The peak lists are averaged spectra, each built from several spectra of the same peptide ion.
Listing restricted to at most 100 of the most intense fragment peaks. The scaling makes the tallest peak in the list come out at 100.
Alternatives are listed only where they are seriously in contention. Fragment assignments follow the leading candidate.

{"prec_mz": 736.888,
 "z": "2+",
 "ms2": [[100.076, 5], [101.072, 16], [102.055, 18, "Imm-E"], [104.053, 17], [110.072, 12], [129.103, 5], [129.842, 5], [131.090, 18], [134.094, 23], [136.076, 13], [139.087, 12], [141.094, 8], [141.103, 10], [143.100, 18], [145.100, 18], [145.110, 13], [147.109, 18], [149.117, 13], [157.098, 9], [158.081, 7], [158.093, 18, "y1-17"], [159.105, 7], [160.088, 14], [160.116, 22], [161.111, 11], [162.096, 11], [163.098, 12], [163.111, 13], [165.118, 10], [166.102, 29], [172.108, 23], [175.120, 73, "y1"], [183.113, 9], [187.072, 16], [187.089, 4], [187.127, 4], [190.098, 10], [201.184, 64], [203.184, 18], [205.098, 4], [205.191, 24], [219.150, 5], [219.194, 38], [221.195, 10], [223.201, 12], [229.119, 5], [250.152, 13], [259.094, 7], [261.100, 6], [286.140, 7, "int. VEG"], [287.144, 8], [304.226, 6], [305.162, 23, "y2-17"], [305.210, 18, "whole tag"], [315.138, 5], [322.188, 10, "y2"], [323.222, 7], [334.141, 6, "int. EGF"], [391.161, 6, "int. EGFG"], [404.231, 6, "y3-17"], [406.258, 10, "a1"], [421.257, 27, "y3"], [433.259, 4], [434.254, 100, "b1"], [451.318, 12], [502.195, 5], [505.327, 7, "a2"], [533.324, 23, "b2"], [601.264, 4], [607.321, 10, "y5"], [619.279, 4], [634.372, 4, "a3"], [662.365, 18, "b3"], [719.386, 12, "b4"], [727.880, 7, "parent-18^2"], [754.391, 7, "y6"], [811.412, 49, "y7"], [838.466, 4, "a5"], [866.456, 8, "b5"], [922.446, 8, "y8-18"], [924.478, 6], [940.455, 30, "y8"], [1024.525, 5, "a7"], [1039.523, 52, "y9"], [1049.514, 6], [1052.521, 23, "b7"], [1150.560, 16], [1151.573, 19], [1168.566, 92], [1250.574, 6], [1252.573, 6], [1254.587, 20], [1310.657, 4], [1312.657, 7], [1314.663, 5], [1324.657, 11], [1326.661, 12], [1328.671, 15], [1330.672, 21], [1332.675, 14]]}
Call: [iTRAQ8plex]-EVEGFGEVFR - 0.99
Modified residues: an iTRAQ 8-plex tag on the N-terminus
Explained intensity: 38%
Backbone bonds with an ion: 8 of 9
Residues the ladder does not order: G6-E7

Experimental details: In terms of species, the sample is from Escherichia coli. The fragmentation method was HCD.